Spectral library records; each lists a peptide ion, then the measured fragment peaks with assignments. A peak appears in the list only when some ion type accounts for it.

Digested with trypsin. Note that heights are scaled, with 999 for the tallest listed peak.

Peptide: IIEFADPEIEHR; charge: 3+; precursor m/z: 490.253
102.055(81) imm(E); 110.071(89) imm(H); 120.081(465) imm(F); 158.092(10) y1-NH3; 159.076(22) AD-CO internal; 175.119(233) y1; 187.071(71) AD internal; 191.118(95) FA-CO internal;
199.108(89) PE-CO internal; 199.180(937) a2; 213.086(10) DP internal; 215.139(109) IE-CO internal; 219.112(67) FA internal; 227.102(161) PE internal; 227.175(232) b2; 243.134(142) IE internal;
249.100(21) EH-H2O internal; 249.123(411) EF-CO internal; 259.107(99) EF-H2O internal; 267.110(13) EH internal; 277.118(100) EF internal; 295.151(18) y2-NH3; 312.177(283) y2; 330.145(88) EFA-H2O internal;
334.139(79) FAD internal; 342.129(18) DPE internal; 348.155(17) EFA internal; 356.218(37) b3; 390.202(19) IEF internal; 390.704(58) y6²⁺; 441.220(148) y3; 448.214(18) y7²⁺;
554.304(273) y4; 665.335(34) y5-H2O; 683.346(137) y5; 763.374(45) y6-NH3; 780.399(999) y6; 895.429(139) y7; 966.469(140) y8; 1113.524(39) y9
Certainty: confident, 99%

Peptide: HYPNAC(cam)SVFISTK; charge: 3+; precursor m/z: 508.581
110.071(488) imm(H); 120.081(999) imm(F); 129.102(225) y1-H2O; 130.086(217) y1-NH3; 133.043(29) imm(C(cam)); 136.076(32) imm(Y); 147.113(223) y1; 301.130(71) b2;
335.193(41) y3; 512.225(47) b4; 583.259(24) b5; 595.346(35) y5
Certainty: confident, 98%

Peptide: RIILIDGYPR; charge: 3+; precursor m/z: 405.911
86.096(999) imm(L/I); 88.039(18) imm(D); 112.087(14) imm(R-NH3); 136.076(107) imm(Y); 175.119(67) y1; 201.123(186) ID-CO internal; 229.118(58) ID internal; 242.196(11) a2;
255.145(97) y2-NH3; 270.192(17) b2; 272.171(100) y2; 355.282(38) a3; 383.276(144) b3; 468.365(122) a4; 492.255(168) y4; 496.359(250) b4;
607.282(142) y5; 720.370(16) y6
Certainty: confident, 99%

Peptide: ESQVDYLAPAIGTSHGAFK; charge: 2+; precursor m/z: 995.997
199.072(36) b2-H2O; 216.098(85) SQ internal; 279.098(60) DY internal; 315.167(40) SQV internal; 327.130(276) b3-H2O; 343.162(60) QVD internal; 345.141(139) b3; 378.166(33) VDY internal;
392.182(67) DYL internal; 422.240(84) y4; 426.197(97) b4-H2O; 430.194(52) SQVD internal; 444.210(64) b4; 463.219(36) DYLA internal; 541.224(177) b5-H2O; 559.307(88) y5;
646.331(86) y6; 704.288(79) b6-H2O; 722.293(63) b6; 747.375(38) y7; 804.403(162) y8; 817.373(52) b7-H2O; 835.377(45) b7; 906.422(37) b8;
917.492(70) y9; 988.527(47) y10; 1067.558(52) y11-H2O; 1085.575(999) y11; 1138.612(52) y12-H2O; 1156.612(419) y12; 1269.694(169) y13; 1432.759(100) y14;
1547.782(117) y15; 1548.791(136) y15+i
Certainty: confident, 99%